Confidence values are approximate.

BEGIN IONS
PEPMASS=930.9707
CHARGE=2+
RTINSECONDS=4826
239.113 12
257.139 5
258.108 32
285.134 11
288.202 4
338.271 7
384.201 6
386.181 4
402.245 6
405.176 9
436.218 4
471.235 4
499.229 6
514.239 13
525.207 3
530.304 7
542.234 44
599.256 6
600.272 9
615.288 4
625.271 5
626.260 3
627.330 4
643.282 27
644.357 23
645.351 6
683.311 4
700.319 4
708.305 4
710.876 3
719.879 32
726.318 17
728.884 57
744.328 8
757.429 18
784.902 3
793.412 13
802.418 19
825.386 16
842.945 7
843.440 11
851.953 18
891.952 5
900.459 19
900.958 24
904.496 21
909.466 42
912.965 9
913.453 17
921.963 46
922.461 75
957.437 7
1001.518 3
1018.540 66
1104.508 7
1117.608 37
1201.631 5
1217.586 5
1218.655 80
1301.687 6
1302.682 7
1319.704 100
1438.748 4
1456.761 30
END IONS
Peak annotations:
y(2): 288.202
y(3): 402.245
y(4): 530.304
y(6): 757.429
y(7): 904.496
y(8): 1018.540
y(9): 1117.608
y(10): 1218.655
y(11): 1319.704
y(12): 1456.761
y(12)^2: 728.884
y(13)^2: 802.418
y(14)^2: 851.953
b(2): 258.108
b(3): 405.176
b(4): 542.234
b(5): 643.282
b(6): 744.328
b(8): 957.437
b(9): 1104.508
b(10): 1217.586
y(8)-17: 1001.518
y(10)-17: 1201.631
y(11)-18: 1301.687
y(11)-17: 1302.682
y(12)-18: 1438.748
y(12)-18^2: 719.879
y(13)-18^2: 793.412
y(14)-18^2: 842.945
y(14)-17^2: 843.440
b(5)-18: 625.271
b(6)-18: 726.318
b(7)-18: 825.386
a(4): 514.239
a(5): 615.288
p-18^2: 921.963
p-17^2: 922.461
internal HT: 239.113
internal FH-28: 257.139
internal FH: 285.134
internal VFH: 384.201
internal FHT: 386.181
Plausible peptides:
* [Carbamyl]-DVFHTTVNFINQNLR (99%)
Modifications: carbamylation on the N-terminus
Intensity explained: 81%
Precursor neutral mass: 1859.927 Da

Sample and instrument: The sample under study is from Homo sapiens. Conditions of this sample: strain: BT-474; material: cultured breast cancer cells; extract: full proteome, hydrophilic strong anion exchange fractionation; fraction: 6. The peptides result from digestion with trypsin. MS2 fragmentation method: HCD.